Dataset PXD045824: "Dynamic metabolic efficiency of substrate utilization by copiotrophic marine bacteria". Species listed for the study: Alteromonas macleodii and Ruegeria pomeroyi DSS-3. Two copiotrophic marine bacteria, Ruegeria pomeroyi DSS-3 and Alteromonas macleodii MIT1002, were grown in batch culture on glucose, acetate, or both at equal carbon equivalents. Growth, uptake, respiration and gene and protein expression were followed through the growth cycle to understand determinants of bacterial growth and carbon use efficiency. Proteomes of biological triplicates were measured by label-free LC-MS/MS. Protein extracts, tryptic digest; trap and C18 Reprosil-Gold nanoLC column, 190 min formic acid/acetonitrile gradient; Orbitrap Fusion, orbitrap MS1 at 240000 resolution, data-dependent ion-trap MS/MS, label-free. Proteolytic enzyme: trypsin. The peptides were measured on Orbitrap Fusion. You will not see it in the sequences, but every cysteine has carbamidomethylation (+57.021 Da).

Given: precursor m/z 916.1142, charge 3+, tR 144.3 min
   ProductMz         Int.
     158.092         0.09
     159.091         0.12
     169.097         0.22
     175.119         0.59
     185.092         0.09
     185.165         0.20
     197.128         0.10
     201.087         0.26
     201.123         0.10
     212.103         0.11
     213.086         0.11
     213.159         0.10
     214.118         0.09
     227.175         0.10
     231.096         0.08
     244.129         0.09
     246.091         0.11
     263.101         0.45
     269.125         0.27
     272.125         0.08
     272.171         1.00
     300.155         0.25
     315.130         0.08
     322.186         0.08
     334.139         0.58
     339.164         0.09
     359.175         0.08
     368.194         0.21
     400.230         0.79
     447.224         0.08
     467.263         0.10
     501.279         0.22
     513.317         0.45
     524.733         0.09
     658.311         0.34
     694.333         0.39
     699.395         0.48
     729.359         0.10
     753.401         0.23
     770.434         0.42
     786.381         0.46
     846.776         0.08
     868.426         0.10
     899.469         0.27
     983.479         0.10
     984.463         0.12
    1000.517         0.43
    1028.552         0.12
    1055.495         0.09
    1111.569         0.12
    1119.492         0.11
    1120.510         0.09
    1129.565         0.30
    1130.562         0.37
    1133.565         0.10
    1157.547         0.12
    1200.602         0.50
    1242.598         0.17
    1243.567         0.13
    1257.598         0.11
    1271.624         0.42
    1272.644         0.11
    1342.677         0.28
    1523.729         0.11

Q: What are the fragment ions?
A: 175.119: y1 | 272.171: y2 | 400.230: y3 | 513.317: y4 | 699.395: y5 | 770.434: y6 | 899.469: y7 | 1000.517: y8 | 1129.565: y9 | 1200.602: y10 | 1271.624: y11 | 1342.677: y12 | 1242.598: y24++ | 263.101: b2 | 334.139: b3 | 447.224: b4 | 1119.492: b11 | 158.092: y1-NH3 | 753.401: y6-NH3 | 983.479: y8-NH3 | 1111.569: y9-H2O | 201.087: internal-AE | 201.123: internal-LS | 213.086: internal-ET-H2O | 214.118: internal-AAA | 231.096: internal-ET | 244.129: internal-TAA | 272.125: internal-AAE | 300.155: internal-DAL | 159.091: imm W | 1130.562: y9 M+1

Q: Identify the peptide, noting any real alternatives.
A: FDALSADEQAALTAAAAETEAWLQPR
Estimated probability: 0.99

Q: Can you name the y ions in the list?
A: y1, y2, y3, y4, y5, y6, y7, y8, y9, y10, y11, y12 and y24.

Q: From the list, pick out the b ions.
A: b2, b3, b4 and b11.

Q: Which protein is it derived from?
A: TRAP dicarboxylate transporter, DctP subunit, putative (SPOA0280, Q5LKU9, Ruegeria pomeroyi), residues 242 to 267.

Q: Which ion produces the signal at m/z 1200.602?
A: mz=1200.602; ion=y10; description=the last 10 residues (AETEAWLQPR), charge 1+